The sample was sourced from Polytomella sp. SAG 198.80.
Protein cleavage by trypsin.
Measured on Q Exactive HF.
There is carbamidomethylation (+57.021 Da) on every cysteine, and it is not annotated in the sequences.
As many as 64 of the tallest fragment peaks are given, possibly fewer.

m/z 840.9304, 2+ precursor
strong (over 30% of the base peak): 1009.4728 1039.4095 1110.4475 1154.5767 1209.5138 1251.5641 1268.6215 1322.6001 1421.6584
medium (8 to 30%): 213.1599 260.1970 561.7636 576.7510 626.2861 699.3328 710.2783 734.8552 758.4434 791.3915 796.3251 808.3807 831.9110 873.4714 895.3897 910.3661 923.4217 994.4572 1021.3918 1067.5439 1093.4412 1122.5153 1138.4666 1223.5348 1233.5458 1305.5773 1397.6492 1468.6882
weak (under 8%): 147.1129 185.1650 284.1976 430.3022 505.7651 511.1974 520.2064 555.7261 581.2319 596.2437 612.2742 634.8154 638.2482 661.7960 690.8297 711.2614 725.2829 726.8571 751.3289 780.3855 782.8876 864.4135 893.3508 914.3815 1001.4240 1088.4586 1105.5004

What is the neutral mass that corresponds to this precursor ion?
Neutral mass = 2 × (m/z − 1.00728) = 1679.846 Da.

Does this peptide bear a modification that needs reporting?
No reportable modification.

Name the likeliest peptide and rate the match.
1) VLAENSGHDAQEAVIK | 99%

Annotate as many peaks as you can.
1322.6001 b13, 1251.5641 b12, 1421.6584 b14, 1154.5767 y11, 1268.6215 y12, 1067.5439 y10, 1468.6882 y14, 1122.5153 b11, 626.2861 b12^2, 734.8552 y14^2, 873.4714 y8, 1397.6492 y13, 1233.5458 b12-H2O, 923.4217 b9, 1305.5773 b13-NH3, 791.3915 y15^2, 808.3807 b8, 699.3328 y13^2, 758.4434 y7, 994.4572 b10, 213.1599 b2, 831.9110 precursor-H2O^2, 260.1970 y2, 561.7636 b11^2, 185.1650 a2, 634.8154 y12^2, 661.7960 b13^2, 1105.5004 b11-NH3, 284.1976 b3, 147.1129 y1, 430.3022 y4, 505.7651 y9^2, 782.8876 y15-NH3^2, 690.8297 y13-NH3^2

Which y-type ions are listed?
y1, y2, y4, y7, y8, y9, y10, y11, y12, y13, y14 and y15.

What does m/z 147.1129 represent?
m/z 147.1129 is labelled y1, which refers to the last residue (K), charge 1+.

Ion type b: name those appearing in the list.
b2, b3, b8, b9, b10, b11, b12, b13 and b14.